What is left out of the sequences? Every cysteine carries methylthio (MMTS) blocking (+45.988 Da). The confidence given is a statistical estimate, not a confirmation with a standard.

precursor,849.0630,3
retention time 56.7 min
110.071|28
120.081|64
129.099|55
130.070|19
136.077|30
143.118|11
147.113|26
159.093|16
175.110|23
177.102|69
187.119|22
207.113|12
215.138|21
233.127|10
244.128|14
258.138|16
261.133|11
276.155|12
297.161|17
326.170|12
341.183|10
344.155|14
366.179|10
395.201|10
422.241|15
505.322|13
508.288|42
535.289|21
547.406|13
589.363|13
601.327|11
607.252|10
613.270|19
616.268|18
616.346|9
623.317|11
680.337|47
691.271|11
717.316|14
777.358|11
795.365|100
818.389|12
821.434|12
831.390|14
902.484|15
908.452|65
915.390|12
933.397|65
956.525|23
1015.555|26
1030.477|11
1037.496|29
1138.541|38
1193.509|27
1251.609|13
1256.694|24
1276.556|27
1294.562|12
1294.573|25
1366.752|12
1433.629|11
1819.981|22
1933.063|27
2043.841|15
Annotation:
m/z 136.077: imm. Y
m/z 159.093: imm. W
m/z 395.201: y3
m/z 508.288: y4
m/z 616.268: b5
m/z 623.317: y5
m/z 680.337: y6
m/z 717.316: b6
m/z 795.365: y7
m/z 908.452: y8
m/z 915.390: b8-H2O
m/z 933.397: b8
m/z 1037.496: y9
m/z 1138.541: y10
m/z 1193.509: b10
m/z 1251.609: y11
m/z 1276.556: b11-H2O
m/z 1294.562: b11
Best match: KEDGWTTDPYTLTEIN[Deamidated]GN[Deamidated]LYGR (firm)
Chemical formula: C112H165N27O41; Explained intensity: 40%; Cleavages seen: 13 of 21; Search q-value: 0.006; Precursor neutral mass: 2544.167 Da; Order taken from the database: K1-W5, T7-D8, P9-Y10, Y20-R22

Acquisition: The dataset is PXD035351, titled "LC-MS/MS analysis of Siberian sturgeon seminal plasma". The specimen is from Acipenser baerii. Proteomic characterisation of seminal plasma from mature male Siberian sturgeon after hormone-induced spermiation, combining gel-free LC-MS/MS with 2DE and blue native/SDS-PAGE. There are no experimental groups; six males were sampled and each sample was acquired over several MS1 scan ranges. Sample conditions: material: seminal plasma; treatment: LH-RH injection. Cleavage enzyme: trypsin. Mass spectrometer: Orbitrap Exploris 480.